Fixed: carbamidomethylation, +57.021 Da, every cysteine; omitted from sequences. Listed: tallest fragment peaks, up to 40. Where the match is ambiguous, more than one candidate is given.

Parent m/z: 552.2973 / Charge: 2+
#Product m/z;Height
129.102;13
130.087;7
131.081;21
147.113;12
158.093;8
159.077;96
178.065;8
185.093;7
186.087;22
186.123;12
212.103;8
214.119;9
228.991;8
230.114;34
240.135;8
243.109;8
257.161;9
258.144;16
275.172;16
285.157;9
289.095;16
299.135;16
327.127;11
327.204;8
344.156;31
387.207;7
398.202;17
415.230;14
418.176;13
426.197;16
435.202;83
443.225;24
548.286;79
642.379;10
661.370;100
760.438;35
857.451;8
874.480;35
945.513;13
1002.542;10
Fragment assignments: y1 (147.113) | y2 (275.172) | y3 (435.202) | y4 (548.286) | y5 (661.370) | y6 (760.438) | y7 (874.480) | y8 (945.513) | y9 (1002.542) | b2 (159.077) | b3 (230.114) | b4 (344.156) | b5 (443.225) | y1-H2O (129.102) | y1-NH3 (130.087) | y2-H2O (257.161) | y2-NH3 (258.144) | y3-NH3 (418.176) | y7-NH3 (857.451) | b3-H2O (212.103) | b4-NH3 (327.127) | b5-NH3 (426.197) | a2 (131.081) | a5 (415.230) | internal AN-CO (158.093) | internal AN (186.087) | internal NV-CO (186.123) | internal NV (214.119) | internal GAN (243.109) | internal ANV (285.157) | internal CQ (289.095) | internal NVI (327.204) | internal IIC (387.207)
Match: TGANVIICQK (99%)
Modifications: only the fixed ones
Chemical formula: C46H82N14O15S
Monoisotopic mass: 1102.5805 Da
Bond coverage: 9 of 9
Precursor neutral mass: 1102.580 Da
Residues the ladder does not order: none

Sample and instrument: Recorded for this sample: organism: Metallosphaera javensis; material: whole cells; treatment: none (host monoculture). Protease: trypsin. MS/MS on Orbitrap Exploris 480, fragmentation by HCD.